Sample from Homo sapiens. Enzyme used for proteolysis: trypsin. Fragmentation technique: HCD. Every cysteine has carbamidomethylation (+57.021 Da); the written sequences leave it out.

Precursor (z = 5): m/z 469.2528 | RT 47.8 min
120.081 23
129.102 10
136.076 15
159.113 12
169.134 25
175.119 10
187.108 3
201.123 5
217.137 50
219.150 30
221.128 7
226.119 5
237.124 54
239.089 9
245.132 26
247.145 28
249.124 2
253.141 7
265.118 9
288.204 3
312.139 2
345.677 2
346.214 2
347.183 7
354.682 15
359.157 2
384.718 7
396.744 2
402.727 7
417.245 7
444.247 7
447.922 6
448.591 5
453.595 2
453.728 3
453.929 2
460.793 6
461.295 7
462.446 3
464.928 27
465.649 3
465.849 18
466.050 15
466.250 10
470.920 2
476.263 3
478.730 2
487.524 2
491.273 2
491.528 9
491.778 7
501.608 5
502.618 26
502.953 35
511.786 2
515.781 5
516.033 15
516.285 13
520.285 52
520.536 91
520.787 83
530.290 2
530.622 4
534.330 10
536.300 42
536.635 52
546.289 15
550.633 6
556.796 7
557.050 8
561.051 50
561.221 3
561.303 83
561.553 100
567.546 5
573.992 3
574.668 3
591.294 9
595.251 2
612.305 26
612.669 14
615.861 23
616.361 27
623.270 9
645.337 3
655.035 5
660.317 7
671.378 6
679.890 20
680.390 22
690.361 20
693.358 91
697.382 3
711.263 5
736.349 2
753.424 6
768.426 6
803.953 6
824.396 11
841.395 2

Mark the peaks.
175.12,y1
396.74,y6^2
460.79,y7^2
534.33,y8^2
615.86,y9^2
679.89,y10^2
453.60,y10^3
753.42,y11^2
502.62,y11^3
803.95,y12^2
536.30,y12^3
573.99,y13^3
655.04,y15^3
265.12,b2
623.27,b5
312.14,b5^2
736.35,b6
690.36,b16^3
671.38,y10-NH3^2
237.12,a2
465.65,parent-H2O^5
465.85,parent-NH3^5
359.16,internal DKD
120.08,Imm-F
136.08,Imm-Y
453.93,y10^3+i
466.05,parent-NH3^5+i
466.25,parent-NH3^5+2i
502.95,y11^3+i
536.64,y12^3+i
616.36,y9^2+i
680.39,y10^2+i

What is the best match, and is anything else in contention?
TYDKDITFQYFKSFKRVR
P(correct): 99%
Runners-up: none

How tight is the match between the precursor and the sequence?
Taking 469.2517 as the calculated m/z, the error equals +2.4 ppm.

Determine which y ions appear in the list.
y1, y6, y7, y8, y9, y10, y11, y12, y13 and y15.

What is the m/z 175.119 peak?
The peak at m/z 175.119 is the ion y1, which here means the last residue (R), charge 1+.